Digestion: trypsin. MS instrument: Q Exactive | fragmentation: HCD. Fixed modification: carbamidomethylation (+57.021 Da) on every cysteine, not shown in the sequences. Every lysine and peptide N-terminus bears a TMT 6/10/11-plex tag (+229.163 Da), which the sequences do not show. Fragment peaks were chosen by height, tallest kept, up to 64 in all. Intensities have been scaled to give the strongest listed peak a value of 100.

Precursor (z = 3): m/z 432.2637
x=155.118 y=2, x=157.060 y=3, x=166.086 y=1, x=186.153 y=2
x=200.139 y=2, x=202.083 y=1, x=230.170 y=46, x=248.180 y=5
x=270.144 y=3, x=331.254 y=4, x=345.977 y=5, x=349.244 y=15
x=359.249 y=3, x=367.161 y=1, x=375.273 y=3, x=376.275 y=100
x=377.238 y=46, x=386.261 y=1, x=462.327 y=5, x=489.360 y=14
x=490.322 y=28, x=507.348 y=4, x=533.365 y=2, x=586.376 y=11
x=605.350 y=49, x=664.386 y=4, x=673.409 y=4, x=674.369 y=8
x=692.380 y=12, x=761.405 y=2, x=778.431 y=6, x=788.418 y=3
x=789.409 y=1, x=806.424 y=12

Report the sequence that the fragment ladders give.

The precursor m/z of 432.2637 at charge 3+ translates to a neutral mass of 1293.769 Da.

Here is the b series, read from the N-terminus and starting from a proton (1.007):
b1 377.238: +376.231 = F with the terminal +229.16
b2 490.322: +113.084 = L/I
b3 605.350: +115.028 = D
b4 692.380: +87.030 = S
b5 806.424: +114.044 = N
From the final b ion to the full peptide (MH+, water subtracted): 470.34 = a gap that fits K(+229.16) + L/I (order open)

Sequence with mass gaps: FLDSN[470.34]. Leu and Ile weigh the same, so both are written L.

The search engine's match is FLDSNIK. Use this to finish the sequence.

Gap 470.34 -> IK(tmt) (470.342)
Its calculated mass is 1293.770 Da, and the precursor gives 1293.769.

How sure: 99%
Fragment assignments: 376.28 -> y1, 605.35 -> b3, 377.24 -> b1, 230.17 -> cleaved tag, 490.32 -> b2, 349.24 -> a1, 489.36 -> y2, 692.38 -> b4, 806.42 -> b5, 586.38 -> y3-NH3, 674.37 -> b4-H2O, 778.43 -> a5, 462.33 -> a2, 673.41 -> y4-NH3, 664.39 -> a4, 788.42 -> b5-H2O, 359.25 -> y1-NH3, 202.08 -> int(SN)